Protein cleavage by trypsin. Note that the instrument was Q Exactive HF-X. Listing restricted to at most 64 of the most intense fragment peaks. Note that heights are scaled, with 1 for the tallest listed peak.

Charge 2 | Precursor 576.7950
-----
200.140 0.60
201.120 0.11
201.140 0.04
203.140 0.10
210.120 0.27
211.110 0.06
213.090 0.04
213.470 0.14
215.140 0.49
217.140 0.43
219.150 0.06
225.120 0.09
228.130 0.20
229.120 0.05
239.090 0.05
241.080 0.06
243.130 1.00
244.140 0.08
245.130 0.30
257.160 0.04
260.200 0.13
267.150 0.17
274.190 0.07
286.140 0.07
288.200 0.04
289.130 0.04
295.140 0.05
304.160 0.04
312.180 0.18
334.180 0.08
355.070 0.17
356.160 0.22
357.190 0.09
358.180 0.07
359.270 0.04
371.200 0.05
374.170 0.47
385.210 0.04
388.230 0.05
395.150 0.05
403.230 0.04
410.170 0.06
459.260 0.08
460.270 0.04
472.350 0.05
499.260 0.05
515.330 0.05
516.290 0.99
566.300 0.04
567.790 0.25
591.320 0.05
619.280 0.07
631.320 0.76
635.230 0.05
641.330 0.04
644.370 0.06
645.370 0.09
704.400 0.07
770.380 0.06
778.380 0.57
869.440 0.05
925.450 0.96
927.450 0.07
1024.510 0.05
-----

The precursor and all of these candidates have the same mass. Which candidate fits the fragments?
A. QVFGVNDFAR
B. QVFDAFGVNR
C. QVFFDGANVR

The answer is C. The counts of b and y ions that match are 4 for A, 5 for B and 9 for C.

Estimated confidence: firm
Fragment matches: y(5) at 516.29, y(8) at 925.45, y(6) at 631.32, a(2) at 200.14, y(7) at 778.38, b(2)-H2O at 210.12, precursor-H2O²⁺ at 567.79, b(2) at 228.13, b(3)-H2O at 357.19, y(4) at 459.26, b(3)-NH3 at 358.18, b(5)-H2O at 619.28, y(2) at 274.19, b(2)-NH3 at 211.11, internal FFD at 410.17, y(9) at 1024.51, y(5)-NH3 at 499.26, y(3)-NH3 at 371.20, y(3) at 388.23, y(2)-NH3 at 257.16